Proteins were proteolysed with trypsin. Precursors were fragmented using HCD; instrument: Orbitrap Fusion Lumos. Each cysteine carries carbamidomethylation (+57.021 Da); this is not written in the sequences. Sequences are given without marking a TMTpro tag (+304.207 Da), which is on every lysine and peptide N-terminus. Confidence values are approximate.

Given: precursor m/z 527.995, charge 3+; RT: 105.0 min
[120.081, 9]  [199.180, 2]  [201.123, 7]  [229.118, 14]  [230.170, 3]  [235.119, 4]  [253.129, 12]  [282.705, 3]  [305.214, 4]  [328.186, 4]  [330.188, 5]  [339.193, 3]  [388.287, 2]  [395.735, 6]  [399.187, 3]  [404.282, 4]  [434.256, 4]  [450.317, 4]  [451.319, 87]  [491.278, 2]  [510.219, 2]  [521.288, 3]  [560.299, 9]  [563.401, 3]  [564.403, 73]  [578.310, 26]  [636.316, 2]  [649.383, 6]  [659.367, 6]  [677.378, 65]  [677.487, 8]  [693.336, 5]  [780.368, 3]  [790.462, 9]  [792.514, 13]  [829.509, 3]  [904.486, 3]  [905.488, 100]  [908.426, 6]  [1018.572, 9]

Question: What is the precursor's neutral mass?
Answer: A neutral mass of 1580.963 Da follows from (m/z − 1.00728) × 3.

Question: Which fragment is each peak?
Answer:
451.319 y(1) +K
564.403 y(2) +L
282.705 y(2)++
677.487 y(3) +I
792.514 y(4) +D
434.256 b(1) +E
491.278 b(2) +G
578.310 b(3) +S
677.378 b(4) +V
790.462 b(5) +L
905.488 b(6) +D
1018.572 b(7) +I
560.299 b(3)-H2O
659.367 b(4)-H2O
649.383 a(4)
201.123 internal-LD-CO
229.118 internal-LD
328.186 internal-VLD
305.214 intact tag

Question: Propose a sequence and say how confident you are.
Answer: EGSVLDILK (99%)